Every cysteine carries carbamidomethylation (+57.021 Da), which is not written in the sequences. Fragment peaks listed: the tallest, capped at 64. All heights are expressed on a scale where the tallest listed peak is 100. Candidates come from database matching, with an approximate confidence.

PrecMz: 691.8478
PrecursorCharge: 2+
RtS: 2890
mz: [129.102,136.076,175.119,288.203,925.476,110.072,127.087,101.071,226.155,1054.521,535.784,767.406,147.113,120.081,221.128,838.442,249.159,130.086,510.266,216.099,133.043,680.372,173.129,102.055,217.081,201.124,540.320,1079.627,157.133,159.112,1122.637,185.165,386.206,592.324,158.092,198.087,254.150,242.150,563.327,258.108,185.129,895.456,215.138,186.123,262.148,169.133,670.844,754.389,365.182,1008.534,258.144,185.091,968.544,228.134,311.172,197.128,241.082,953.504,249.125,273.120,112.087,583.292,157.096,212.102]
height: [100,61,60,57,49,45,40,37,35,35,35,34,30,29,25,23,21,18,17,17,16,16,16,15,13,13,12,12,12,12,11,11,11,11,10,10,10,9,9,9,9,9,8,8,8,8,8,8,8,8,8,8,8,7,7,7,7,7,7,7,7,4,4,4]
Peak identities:
175.119  y1
262.148  y2
510.266  y4
680.372  y6
767.406  y7
838.442  y8
925.476  y9
1054.521  y10
201.124  b2
158.092  y1-NH3
311.172  b3-H2O
173.129  a2
198.087  internal ASG-H2O
216.099  internal ASG
258.144  internal SGI
101.071  Imm-Q
102.055  Imm-E
112.087  Imm-R-NH3
120.081  Imm-F
Sequence: LSQESASGIFTSR (99%)
Molecular formula: C58H95N17O22; Calculated mass: 1381.6838 Da; Precursor error: -2.0 ppm; Bond coverage: 9 of 12; Protein match: Uncharacterized protein (DPMN_085285, A0A9D3YCG8); Organism: Dreissena polymorpha; Order not fixed by the main ion series: L1-S2, G8-I9, F10-T11

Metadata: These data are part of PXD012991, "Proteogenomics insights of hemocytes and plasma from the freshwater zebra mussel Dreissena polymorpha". The sample was sourced from Dreissena polymorpha. The protease used was trypsin. The peptides were measured on Q Exactive.